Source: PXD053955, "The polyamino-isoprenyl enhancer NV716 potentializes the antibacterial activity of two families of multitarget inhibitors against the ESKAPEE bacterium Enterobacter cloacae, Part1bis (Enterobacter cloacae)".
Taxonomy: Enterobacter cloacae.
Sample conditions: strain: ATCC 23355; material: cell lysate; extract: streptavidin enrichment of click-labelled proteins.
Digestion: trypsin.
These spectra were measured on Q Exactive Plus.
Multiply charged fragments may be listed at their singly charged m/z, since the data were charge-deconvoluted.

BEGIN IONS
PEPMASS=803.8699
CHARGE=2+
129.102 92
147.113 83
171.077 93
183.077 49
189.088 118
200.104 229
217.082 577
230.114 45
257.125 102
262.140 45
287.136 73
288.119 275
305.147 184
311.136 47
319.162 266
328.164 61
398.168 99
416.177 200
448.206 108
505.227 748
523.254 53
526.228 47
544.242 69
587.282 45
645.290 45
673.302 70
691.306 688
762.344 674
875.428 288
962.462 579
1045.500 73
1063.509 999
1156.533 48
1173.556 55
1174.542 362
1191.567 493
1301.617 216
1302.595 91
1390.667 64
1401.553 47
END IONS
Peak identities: 147.113: y1, 262.140: y2, 319.162: y3, 448.206: y4, 505.227: y5, 691.306: y6, 762.344: y7, 875.428: y8, 962.462: y9, 1063.509: y10, 1191.567: y11, 1390.667: y13, 217.082: b2, 288.119: b3, 416.177: b4, 544.242: b5, 645.290: b6, 129.102: y1-H2O, 673.302: y6-H2O, 1045.500: y10-H2O, 523.254: y10-H2O^2, 1173.556: y11-H2O, 1174.542: y11-NH3, 587.282: y11-H2O^2, 1301.617: y12-H2O, 1302.595: y12-NH3, 398.168: b4-H2O, 526.228: b5-H2O, 189.088: a2, 200.104: AQ internal, 230.114: QT internal, 257.125: QQ internal, 328.164: AQQ internal
First choice: TDAQQTSLAWGEGDK
Posterior probability: 0.99
Mods: none
Monoisotopic mass: 1605.7271 Da
Precursor mass error: -1.1 ppm
Share of listed intensity explained: 94%
Bonds covered: 13 of 14
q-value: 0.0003
Protein match: Porin OmpF (ompF, A0A7H8UKZ6)
Measured neutral mass: 1605.725 Da
Residues whose order the peaks leave open: T1-D2